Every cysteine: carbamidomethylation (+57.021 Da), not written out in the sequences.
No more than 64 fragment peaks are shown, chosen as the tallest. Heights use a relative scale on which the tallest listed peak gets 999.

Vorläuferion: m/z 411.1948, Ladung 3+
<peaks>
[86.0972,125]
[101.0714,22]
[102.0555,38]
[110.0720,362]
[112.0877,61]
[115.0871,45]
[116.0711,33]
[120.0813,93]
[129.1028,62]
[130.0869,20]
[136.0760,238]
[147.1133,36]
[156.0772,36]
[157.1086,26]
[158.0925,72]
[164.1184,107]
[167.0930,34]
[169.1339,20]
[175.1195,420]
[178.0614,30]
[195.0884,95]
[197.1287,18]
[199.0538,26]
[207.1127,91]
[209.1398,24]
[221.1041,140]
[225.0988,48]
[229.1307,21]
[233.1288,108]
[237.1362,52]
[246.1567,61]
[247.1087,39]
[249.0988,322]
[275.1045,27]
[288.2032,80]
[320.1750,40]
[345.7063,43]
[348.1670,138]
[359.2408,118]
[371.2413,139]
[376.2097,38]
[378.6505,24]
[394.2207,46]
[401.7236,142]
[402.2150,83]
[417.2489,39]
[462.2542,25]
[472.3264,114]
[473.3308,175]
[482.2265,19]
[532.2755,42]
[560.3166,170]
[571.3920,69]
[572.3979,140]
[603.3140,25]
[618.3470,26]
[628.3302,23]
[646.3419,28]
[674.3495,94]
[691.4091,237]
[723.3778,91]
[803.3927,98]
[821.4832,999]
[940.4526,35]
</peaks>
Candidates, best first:
  AYGHEAADEIR [very high]
PTMs: none; Mass error: -0.3 ppm; Explained intensity: 29%; Backbone bonds with an ion: 8 of 10; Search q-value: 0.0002; Protein: Adenosine kinase (adoK, A0ABY3Z800); Location: 310-320; Species: Streptomyces rimosus; Measured neutral mass: 1230.563 Da; Residues the ladder does not order: A1-G3
Peak identities:
| m/z | ion |
|---|---|
| 175.1195 | y1 |
| 110.0720 | imm H |
| 136.0760 | imm Y |
| 86.0972 | imm L/I |
| 803.3927 | y7 |
| 674.3495 | y6 |
| 207.1127 | a2 |
| 288.2032 | y2 |
| 158.0925 | y1-NH3 |
| 112.0877 | imm R-NH3 |
| 532.2755 | y4 |
| 417.2489 | y3 |
| 102.0555 | imm E |
| 940.4526 | y8 |
| 157.1086 | y1-H2O |
| 603.3140 | y5 |

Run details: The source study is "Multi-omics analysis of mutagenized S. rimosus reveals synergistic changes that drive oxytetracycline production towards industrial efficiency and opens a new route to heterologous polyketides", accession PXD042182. The sample analysed here came from Streptomyces rimosus subsp. rimosus. The sample: material: cells. Protease used: trypsin. Which instrument? Q Exactive HF. These are deconvoluted peaks, so an ion of higher charge, the precursor included, can appear at its 1+ m/z.